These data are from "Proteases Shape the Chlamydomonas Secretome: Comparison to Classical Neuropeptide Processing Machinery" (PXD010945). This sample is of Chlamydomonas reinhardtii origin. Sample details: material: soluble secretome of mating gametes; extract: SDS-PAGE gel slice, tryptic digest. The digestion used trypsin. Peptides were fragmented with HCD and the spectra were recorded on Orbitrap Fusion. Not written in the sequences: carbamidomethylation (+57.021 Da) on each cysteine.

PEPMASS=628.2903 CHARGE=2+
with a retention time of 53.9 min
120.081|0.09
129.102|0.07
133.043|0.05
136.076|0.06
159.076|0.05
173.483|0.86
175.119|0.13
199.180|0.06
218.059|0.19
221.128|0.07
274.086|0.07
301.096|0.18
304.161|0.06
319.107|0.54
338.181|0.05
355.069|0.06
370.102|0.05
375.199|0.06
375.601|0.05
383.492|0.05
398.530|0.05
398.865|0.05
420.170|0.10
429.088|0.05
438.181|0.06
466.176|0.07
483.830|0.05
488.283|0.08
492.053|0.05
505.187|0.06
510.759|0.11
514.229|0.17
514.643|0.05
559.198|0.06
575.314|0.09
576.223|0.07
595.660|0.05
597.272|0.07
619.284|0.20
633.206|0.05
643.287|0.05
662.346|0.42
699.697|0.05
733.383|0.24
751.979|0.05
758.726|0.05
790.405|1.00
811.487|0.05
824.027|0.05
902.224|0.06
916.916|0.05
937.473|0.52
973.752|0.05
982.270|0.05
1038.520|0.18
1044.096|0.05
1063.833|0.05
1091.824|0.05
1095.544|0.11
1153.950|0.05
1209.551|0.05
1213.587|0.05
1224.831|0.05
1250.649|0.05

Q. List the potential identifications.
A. CGTFGASSLAER
Confidence in the match: almost certain, 99%

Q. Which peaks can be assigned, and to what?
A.
175.119 → y_1
304.161 → y_2
375.199 → y_3
488.283 → y_4
575.314 → y_5
662.346 → y_6
733.383 → y_7
790.405 → y_8
937.473 → y_9
1038.520 → y_10
1095.544 → y_11
218.059 → b_2
319.107 → b_3
466.176 → b_4
510.759 → y_10-H2O^2
301.096 → b_3-H2O
505.187 → b_5-H2O
576.223 → b_6-H2O
133.043 → a_1
438.181 → a_4
619.284 → prec-H2O^2
159.076 → int GT
120.081 → imm(F)